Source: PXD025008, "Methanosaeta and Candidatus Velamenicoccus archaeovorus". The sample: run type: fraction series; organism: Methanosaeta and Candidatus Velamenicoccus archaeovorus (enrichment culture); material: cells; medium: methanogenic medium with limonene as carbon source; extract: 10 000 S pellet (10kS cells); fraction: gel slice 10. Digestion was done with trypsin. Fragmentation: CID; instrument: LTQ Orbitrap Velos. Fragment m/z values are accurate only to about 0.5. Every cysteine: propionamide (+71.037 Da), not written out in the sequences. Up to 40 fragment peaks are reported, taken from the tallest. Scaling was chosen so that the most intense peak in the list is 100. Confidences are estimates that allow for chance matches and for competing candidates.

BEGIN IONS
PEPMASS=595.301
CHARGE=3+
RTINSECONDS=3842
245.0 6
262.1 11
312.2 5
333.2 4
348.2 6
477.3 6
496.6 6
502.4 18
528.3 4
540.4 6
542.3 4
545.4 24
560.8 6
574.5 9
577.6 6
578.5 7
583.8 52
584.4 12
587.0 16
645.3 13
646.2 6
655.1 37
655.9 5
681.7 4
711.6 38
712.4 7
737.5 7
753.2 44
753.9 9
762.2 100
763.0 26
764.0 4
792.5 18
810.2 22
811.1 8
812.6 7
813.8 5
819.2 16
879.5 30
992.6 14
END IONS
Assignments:
y4	348.2
y5 +E	477.3
y7 +FL	737.5
y12++	655.1
y13++ +I	711.6
y14++ +T	762.2
b2 +FN	262.1
y14-H2O+++	502.4
b2-NH3	245.0
b11-H2O++	645.3
y14-H2O++ or b13-H2O++	753.2
y15++ or b15++	819.2
Best hit: FNTIDQAEKFLESGGK, confident, 99%
Modified residues: none; Theoretical neutral mass: 1782.8788 Da; Share of listed intensity explained: 48%; Bond coverage: 6 of 15; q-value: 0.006